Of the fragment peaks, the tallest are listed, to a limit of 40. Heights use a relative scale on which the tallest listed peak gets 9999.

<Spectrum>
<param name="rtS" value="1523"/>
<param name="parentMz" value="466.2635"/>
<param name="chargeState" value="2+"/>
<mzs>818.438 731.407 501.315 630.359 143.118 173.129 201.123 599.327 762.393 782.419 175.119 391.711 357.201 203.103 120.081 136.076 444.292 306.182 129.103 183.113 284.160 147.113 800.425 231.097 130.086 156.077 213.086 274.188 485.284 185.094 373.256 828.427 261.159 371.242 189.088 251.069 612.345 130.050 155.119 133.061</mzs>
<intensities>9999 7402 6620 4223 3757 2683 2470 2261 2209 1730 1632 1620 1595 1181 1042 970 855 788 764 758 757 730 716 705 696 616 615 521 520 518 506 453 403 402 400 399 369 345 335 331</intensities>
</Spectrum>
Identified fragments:
175.12,y1+
274.19,y2+
373.26,y3+
444.29,y4+
501.32,y5+
630.36,y6+
731.41,y7+
818.44,y8+
201.12,b2+
612.35,y6-H2O+
357.20,y7-H2O++
800.43,y8-H2O+
183.11,b2-H2O+
284.16,b3-H2O+
173.13,a2+
189.09,int(ST)
203.10,int(TE-CO)
213.09,int(TE-H2O)
231.10,int(TE)
Hits: {"ISTEGAVVR": 0.99}
Modified residues: none
Mass error: -1.1 ppm
Share of listed intensity explained: 68%
Taxon: Aspergillus oryzae
Observed mass: 930.512 Da

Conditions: The study covers Lathyrus oleraceus and Aspergillus oryzae RIB40. Proteolysis was carried out with trypsin. Instrument used: Orbitrap Exploris 480.